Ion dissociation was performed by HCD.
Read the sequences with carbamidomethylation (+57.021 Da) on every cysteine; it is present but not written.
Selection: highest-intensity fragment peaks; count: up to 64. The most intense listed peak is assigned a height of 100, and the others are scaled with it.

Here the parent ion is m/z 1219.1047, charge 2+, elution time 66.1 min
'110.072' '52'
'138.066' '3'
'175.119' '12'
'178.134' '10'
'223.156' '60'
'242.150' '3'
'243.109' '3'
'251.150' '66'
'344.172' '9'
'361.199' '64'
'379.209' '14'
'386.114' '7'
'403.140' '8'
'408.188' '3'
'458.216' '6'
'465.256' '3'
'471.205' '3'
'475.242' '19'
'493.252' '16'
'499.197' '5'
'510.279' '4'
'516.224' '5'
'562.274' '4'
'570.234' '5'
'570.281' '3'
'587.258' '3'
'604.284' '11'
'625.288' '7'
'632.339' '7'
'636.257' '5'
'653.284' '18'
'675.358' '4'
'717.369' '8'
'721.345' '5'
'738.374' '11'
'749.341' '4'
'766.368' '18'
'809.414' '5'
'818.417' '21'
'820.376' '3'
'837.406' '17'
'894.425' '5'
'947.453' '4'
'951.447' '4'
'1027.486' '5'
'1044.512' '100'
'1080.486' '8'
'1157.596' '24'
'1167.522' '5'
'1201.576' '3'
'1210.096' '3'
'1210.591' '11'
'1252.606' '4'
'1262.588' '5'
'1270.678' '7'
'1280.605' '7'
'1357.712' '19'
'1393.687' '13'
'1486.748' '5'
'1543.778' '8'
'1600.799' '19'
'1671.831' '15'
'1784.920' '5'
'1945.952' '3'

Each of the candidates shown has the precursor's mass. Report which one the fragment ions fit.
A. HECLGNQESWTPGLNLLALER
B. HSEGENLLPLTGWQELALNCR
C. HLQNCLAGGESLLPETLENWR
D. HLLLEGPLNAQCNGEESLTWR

HLQNCLAGGESLLPETLENWR (C).

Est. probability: 0.99
Fragment annotation: 110.072 = imm(H); 175.119 = y1; 223.156 = a2; 242.150 = LQ internal; 243.109 = QN internal; 251.150 = b2; 344.172 = y2-NH3; 361.199 = y2; 379.209 = b3; 403.140 = QNC internal; 458.216 = y3-NH3; 465.256 = a4; 475.242 = y3; 493.252 = b4; 516.224 = LQNC internal; 570.281 = PETLE internal; 587.258 = y4-NH3; 604.284 = y4; 625.288 = a5; 636.257 = b5-NH3; 653.284 = b5; 717.369 = y5; 738.374 = a6; 749.341 = b6-NH3; 766.368 = b6; 809.414 = a7; 818.417 = y6; 820.376 = b7-NH3; 837.406 = b7; 894.425 = b8; 947.453 = y7; 951.447 = b9; 1027.486 = y8-NH3; 1044.512 = y8; 1080.486 = b10; 1157.596 = y9; 1167.522 = b11; 1210.096 = parent-H2O^2; 1210.591 = parent-NH3^2; 1252.606 = a12; 1262.588 = b12-H2O; 1270.678 = y10; 1280.605 = b12; 1357.712 = y11; 1393.687 = b13; 1486.748 = y12; 1543.778 = y13; 1600.799 = y14; 1671.831 = y15; 1784.920 = y16